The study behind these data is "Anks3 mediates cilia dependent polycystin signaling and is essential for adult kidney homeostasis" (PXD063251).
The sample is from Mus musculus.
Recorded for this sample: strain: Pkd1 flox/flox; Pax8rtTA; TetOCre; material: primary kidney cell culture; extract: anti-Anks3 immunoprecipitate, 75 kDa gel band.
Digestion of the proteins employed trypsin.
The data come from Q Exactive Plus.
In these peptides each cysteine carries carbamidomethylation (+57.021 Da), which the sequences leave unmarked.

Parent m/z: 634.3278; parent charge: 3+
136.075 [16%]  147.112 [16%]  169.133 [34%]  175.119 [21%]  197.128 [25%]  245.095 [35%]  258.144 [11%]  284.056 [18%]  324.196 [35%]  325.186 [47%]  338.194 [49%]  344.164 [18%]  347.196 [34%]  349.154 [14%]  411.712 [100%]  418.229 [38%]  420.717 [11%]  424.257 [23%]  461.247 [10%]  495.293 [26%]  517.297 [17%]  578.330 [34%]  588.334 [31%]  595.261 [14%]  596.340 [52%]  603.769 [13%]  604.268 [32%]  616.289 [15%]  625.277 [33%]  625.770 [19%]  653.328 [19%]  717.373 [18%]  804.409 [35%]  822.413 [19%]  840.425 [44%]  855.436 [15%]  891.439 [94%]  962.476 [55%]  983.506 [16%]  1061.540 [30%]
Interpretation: PVQVATPM(ox)VASSEAVAAEK (confidence 0.95); or PVQVATP(ox)MVASSEAVAAEK (confidence 0.05)
Localization is not certain.
PTMs: oxidation on M8
Chemical formula: C81H137N21O29S
Calculated mass: 1899.9612 Da
Mass error: +0.2 ppm
Bond coverage: 15 of 18
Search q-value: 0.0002
Protein: Rab11 family-interacting protein 5 (Rab11fip5, Q8R361)
Location: 429-447
Organism: Mus musculus
Labelled peaks (best match):
ion	m/z
y_1	147.112
a_2	169.133
b_2	197.128
int PM(ox)	245.095
y_2-H2O	258.144
b_3	325.186
int PM(ox)V	344.164
y_3	347.196
y_4	418.229
b_4	424.257
b_5	495.293
y_5	517.297
b_6-H2O	578.330
y_6	588.334
b_6	596.340
y_7	717.373
y_8	804.409
b_8-H2O	822.413
b_8	840.425
y_9	891.439
y_10	962.476
y_11	1061.540